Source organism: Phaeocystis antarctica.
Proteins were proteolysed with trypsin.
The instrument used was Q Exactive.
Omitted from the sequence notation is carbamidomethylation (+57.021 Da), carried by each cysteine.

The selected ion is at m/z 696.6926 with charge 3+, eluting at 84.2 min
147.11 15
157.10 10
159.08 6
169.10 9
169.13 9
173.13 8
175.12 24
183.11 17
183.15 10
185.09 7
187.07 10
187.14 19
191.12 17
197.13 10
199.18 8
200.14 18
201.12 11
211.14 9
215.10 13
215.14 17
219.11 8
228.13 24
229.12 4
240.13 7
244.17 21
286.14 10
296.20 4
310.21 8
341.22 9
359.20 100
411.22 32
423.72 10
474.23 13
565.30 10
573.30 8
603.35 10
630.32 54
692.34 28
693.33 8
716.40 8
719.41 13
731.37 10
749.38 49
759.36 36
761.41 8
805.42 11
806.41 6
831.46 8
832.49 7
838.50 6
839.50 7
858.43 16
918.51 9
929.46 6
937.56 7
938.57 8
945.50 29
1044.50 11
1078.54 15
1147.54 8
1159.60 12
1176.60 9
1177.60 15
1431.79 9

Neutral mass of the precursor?
Applying (m/z − 1.00728) × 3 yields 2087.056 Da.

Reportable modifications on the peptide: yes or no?
No, there is none to report.

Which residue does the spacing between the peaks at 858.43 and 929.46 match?
The difference is 71.03, which corresponds to alanine (A), residue mass 71.04.

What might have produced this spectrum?
SPPPAEGLPVVDAVEGVDPSR
Chance of being right: 99%

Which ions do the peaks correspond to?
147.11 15 ?
157.10 10 a2
159.08 6 internal EG-CO
169.10 9 internal PA
169.13 9 internal PV-CO
173.13 8 ?
175.12 24 y1
183.11 17 ?
183.15 10 internal LP-CO
185.09 7 b2
187.07 10 internal EG
187.14 19 ?
191.12 17 ?
197.13 10 internal PV
199.18 8 ?
200.14 18 ?
201.12 11 internal VE-CO
211.14 9 internal LP
215.10 13 internal VD
215.14 17 ?
219.11 8 ?
228.13 24 ?
229.12 4 internal VE
240.13 7 ?
244.17 21 ?
286.14 10 internal VDA
296.20 4 internal PVV
310.21 8 internal LPV
341.22 9 ?
359.20 100 y3
411.22 32 internal PVVD
423.72 10 ?
474.23 13 y4
565.30 10 internal PPAEGL
573.30 8 y5
603.35 10 ?
630.32 54 y6
692.34 28 ?
693.33 8 ?
716.40 8 ?
719.41 13 ?
731.37 10 b8-H2O
749.38 49 b8
759.36 36 y7
761.41 8 ?
805.42 11 ?
806.41 6 ?
831.46 8 ?
832.49 7 ?
838.50 6 ?
839.50 7 ?
858.43 16 y8
918.51 9 ?
929.46 6 y9
937.56 7 ?
938.57 8 ?
945.50 29 b10
1044.50 11 y10
1078.54 15 ?
1147.54 8 ?
1159.60 12 b12
1176.60 9 ?
1177.60 15 ?
1431.79 9 ?

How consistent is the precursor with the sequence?
Calc. m/z 696.6918, error +1.2 ppm.